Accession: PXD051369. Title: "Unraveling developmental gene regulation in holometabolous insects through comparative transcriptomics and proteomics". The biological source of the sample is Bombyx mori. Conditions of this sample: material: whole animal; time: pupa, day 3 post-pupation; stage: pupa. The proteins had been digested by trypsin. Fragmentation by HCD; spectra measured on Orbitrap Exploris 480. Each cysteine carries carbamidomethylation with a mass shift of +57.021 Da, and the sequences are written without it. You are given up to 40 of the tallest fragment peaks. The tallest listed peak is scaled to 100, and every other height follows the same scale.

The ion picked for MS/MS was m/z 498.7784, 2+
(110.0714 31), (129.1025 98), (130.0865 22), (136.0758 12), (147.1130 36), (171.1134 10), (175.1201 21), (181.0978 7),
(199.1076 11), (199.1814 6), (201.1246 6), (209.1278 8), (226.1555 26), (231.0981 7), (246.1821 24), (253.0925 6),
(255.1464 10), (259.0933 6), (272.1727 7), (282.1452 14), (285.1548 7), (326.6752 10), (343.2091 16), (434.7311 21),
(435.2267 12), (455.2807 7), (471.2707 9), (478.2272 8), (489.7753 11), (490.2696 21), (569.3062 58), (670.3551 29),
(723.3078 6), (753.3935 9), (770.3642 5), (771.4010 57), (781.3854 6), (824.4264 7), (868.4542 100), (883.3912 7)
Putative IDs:
  KPTTPEAPR	99%
Modifications: none
Molecular formula: C43H73N13O14
Theoretical neutral mass: 995.5400 Da
Precursor mass error: +2.3 ppm
Matched intensity: 57%
Cleavages seen: 7 of 8
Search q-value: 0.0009
Residues whose order the peaks leave open: P5-E6
Assignments:
m/z 868.4542: y8
m/z 569.3062: y5
m/z 771.4010: y7
m/z 670.3551: y6
m/z 226.1555: b2
m/z 175.1201: y1
m/z 434.7311: y8^2+
m/z 490.2696: prec-NH3^2+
m/z 343.2091: y3
m/z 199.1076: internal PT
m/z 489.7753: prec-H2O^2+
m/z 255.1464: y2-NH3
m/z 171.1134: internal PT-CO
m/z 326.6752: y6-H2O^2+
m/z 753.3935: y7-H2O
m/z 209.1278: b2-NH3
m/z 285.1548: y5^2+
m/z 272.1727: y2
m/z 181.0978: internal PT-H2O